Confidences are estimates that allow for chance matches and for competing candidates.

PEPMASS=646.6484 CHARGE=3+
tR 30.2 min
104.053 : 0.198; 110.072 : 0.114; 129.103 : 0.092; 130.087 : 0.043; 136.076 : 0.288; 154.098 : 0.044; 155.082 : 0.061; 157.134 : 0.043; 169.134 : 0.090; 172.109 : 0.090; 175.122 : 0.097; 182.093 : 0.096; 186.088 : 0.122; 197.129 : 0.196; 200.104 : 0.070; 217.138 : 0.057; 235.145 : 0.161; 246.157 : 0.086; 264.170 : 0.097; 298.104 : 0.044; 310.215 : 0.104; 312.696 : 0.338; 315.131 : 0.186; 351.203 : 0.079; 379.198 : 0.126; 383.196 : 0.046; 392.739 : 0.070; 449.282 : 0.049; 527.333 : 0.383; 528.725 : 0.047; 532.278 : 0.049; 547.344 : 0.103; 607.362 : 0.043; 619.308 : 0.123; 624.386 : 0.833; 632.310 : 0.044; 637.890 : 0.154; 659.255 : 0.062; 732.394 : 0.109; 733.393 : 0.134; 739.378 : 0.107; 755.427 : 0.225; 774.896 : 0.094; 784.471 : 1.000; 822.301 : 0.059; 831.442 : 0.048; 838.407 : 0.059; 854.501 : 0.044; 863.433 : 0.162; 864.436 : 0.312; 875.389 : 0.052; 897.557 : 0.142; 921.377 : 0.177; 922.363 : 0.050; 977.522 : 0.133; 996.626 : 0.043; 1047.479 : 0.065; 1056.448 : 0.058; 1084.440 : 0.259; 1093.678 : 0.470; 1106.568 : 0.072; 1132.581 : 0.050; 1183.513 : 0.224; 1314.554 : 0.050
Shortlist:
1. YVDGSHFDYVMPPAIAR 0.99
Modified residues: none
Calculated monoisotopic mass: 1936.9142 Da
Mass error: +4.7 ppm
Explained intensity: 41%
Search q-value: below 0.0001
Organism: Nitratidesulfovibrio vulgaris
Observed mass: 1936.923 Da
What each peak is: 175.122 (y1+); 246.157 (y2+); 527.333 (y5+); 264.170 (y5++); 624.386 (y6+); 312.696 (y6++); 755.427 (y7+); 854.501 (y8+); 1132.581 (y10+); 838.407 (y15++); 921.377 (b8+); 1084.440 (b9+); 1183.513 (b10+); 1314.554 (b11+); 607.362 (y6-NH3+); 235.145 (a2+); 1056.448 (a9+); 104.053 (imm(M)); 110.072 (imm(H)); 136.076 (imm(Y))
Apparently also in the isolation window: ANEIMLSLEDR, 2+, precursor 645.82. Ions: 186.088 (b2+); 315.131 (b3+); 532.278 (y4+); 619.308 (y5+); 732.394 (y6+); 863.433 (y7+)

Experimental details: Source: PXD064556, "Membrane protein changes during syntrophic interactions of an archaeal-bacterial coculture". The study covers Nitratidesulfovibrio vulgaris str. Hildenborough and Methanococcus maripaludis S2. Sample conditions: material: whole cells; medium: CCMA medium, anaerobic, 37 °C; time: stationary phase. Protein digestion was performed with trypsin. Instrument: Orbitrap Exploris 480; fragmentation: HCD.